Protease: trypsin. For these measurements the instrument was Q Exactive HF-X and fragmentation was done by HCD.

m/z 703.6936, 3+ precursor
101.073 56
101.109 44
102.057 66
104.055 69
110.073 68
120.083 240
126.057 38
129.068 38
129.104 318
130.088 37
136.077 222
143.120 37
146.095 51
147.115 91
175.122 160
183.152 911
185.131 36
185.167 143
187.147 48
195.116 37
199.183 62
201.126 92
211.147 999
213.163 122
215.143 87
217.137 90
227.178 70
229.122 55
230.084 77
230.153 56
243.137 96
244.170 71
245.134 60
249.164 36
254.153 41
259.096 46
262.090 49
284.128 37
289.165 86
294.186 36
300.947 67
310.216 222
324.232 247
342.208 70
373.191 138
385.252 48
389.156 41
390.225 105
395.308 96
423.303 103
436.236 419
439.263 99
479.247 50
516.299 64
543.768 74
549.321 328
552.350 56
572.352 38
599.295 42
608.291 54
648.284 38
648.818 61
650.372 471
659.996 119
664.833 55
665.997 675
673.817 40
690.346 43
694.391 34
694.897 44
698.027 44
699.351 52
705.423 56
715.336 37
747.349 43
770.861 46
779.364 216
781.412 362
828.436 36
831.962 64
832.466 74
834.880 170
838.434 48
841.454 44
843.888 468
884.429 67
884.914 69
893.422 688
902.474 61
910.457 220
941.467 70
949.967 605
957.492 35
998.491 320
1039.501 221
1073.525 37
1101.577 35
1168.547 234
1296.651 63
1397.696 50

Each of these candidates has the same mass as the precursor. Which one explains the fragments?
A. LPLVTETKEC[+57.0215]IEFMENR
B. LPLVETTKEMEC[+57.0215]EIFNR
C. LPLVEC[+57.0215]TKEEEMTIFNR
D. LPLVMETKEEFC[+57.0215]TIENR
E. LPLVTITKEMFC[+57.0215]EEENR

Candidate C, LPLVEC[+57.0215]TKEEEMTIFNR. The b and y ions that match come to 9 for A, 13 for B, 23 for C, 9 for D and 9 for E.

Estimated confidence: 0.99
Assigned peaks:
* 101.109 = immonium K
* 102.057 = immonium E
* 104.055 = immonium M
* 120.083 = immonium F
* 175.122 = y1
* 183.152 = a2
* 185.167 = internal LV-CO
* 187.147 = internal TI-CO
* 201.126 = internal VE-CO
* 211.147 = b2
* 213.163 = internal LV
* 215.143 = internal TI
* 229.122 = internal VE
* 230.153 = internal TK
* 259.096 = internal EE
* 262.090 = internal C[+57.0215]T
* 289.165 = y2
* 310.216 = internal PLV
* 324.232 = b3
* 342.208 = internal LVE
* 389.156 = internal VEC[+57.0215]
* 395.308 = a4
* 423.303 = b4
* 436.236 = y3
* 439.263 = internal PLVE
* 549.321 = y4
* 552.350 = b5
* 599.295 = internal PLVEC[+57.0215]
* 648.818 = y10++
* 650.372 = y5
* 664.833 = b11++
* 665.997 = y16+++
* 690.346 = y11-H2O++
* 699.351 = y11++
* 770.861 = y12-NH3++
* 779.364 = y12++
* 781.412 = y6
* 834.880 = y13-H2O++
* 843.888 = y13++
* 884.914 = y14-NH3++
* 893.422 = y14++
* 910.457 = y7
* 949.967 = y15++
* 998.491 = y16++
* 1039.501 = y8
* 1168.547 = y9
* 1296.651 = y10
* 1397.696 = y11